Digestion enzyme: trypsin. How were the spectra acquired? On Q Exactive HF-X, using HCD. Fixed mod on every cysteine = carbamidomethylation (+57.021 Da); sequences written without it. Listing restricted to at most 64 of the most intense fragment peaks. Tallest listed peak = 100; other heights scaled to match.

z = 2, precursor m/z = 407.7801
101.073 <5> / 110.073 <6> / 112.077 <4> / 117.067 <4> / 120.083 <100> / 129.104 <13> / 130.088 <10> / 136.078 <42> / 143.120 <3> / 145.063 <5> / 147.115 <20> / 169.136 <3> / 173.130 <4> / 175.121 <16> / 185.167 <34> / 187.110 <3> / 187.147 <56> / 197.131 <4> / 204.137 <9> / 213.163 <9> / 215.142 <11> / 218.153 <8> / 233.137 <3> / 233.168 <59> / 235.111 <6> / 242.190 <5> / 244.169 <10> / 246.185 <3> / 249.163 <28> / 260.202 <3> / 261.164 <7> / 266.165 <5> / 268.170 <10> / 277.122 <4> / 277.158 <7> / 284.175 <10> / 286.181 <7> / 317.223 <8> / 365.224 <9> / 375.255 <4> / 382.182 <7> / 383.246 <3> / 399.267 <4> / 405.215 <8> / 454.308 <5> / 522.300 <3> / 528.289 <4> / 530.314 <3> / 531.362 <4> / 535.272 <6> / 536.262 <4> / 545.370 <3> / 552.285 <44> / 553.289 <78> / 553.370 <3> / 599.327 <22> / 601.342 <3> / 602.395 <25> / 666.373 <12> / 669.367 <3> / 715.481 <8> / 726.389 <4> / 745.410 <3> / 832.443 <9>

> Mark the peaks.
185.167 [a2+], 602.395 [y6+], 147.115 [y1+], 129.104 [y1-H2O+], 130.088 [y1-NH3+], 213.163 [b2+], 204.137 [y2+], 715.481 [y7+], 317.223 [y3+], 531.362 [y5+], 399.267 [parent-NH3++], 187.110 [y2-NH3+]

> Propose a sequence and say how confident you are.
VLATLIGK (prob. 98%)
Likely also present: LYLSTNFVHK [z=3] - 277.158 [b2+], 284.175 [y2+], 383.246 [y3+], 530.314 [y4+], 745.410 [y6+], 832.443 [y7+]